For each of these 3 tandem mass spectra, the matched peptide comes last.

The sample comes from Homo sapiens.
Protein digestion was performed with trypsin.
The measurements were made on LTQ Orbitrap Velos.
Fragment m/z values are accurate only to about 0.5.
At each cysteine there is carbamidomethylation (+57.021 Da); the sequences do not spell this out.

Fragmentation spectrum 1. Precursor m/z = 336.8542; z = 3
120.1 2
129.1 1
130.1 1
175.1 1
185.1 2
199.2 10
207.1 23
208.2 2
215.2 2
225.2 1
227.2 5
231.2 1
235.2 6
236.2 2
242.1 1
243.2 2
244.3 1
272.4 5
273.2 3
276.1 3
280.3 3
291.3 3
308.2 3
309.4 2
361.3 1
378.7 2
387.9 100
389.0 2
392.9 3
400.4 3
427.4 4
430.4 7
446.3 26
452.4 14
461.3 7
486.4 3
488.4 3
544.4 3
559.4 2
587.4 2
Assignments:
y5 559.4
y5^2+ 280.3
y8^2+ 387.9
y9^2+ 461.3
b2 235.2
y9-H2O^2+ 452.4
a2 207.1
F immonium 120.1
Peptide: SFASGSALIR (0.95)

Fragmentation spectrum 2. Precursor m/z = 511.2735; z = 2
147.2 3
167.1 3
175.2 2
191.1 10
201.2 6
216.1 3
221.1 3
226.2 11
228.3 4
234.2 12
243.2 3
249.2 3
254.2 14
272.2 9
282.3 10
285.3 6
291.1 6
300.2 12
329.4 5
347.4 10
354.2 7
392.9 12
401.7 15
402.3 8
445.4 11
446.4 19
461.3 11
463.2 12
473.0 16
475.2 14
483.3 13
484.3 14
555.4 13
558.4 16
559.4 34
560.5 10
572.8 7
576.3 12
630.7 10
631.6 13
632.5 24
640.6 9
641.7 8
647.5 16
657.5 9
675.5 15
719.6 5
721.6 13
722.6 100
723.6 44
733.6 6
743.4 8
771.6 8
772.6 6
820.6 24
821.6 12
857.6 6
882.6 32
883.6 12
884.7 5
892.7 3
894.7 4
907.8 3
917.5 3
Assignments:
y1 147.2
y3 463.2
y4 576.3
b2 228.3
b4 446.4
b5 559.4
b6 719.6
y2-H2O 285.3
y3-H2O 445.4
b3-NH3 282.3
b7-H2O 857.6
b5 isotope 560.5
Peptide: RAAM[Oxidation]LCRK (0.90)

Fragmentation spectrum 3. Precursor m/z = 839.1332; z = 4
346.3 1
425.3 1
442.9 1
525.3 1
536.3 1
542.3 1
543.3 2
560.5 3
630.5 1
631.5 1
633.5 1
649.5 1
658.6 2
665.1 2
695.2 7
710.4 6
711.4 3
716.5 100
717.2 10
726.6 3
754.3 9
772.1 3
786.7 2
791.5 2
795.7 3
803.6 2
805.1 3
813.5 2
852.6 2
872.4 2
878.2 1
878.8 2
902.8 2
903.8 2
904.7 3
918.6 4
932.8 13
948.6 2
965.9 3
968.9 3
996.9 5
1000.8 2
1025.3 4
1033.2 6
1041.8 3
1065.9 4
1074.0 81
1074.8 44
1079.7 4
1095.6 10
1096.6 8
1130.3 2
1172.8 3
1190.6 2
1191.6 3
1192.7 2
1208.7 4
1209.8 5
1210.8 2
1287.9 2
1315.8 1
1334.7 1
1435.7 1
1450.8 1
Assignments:
y12^2+ 658.6
y14^2+ 772.1
y18^2+ 996.9
y19^2+ 1025.3
y20^2+ 1074.0
y20^3+ 716.5
y21^2+ 1130.3
b6 560.5
b10 1095.6
b11 1208.7
b11-H2O 1190.6
b11-NH3 1191.6
b20-H2O^2+ 1079.7
b10 isotope 1096.6
b11-NH3 isotope 1192.7
Peptide: SGNSDVYENEIPGGQYTNLHFQAHSM[Oxidation]GLGSK (0.85)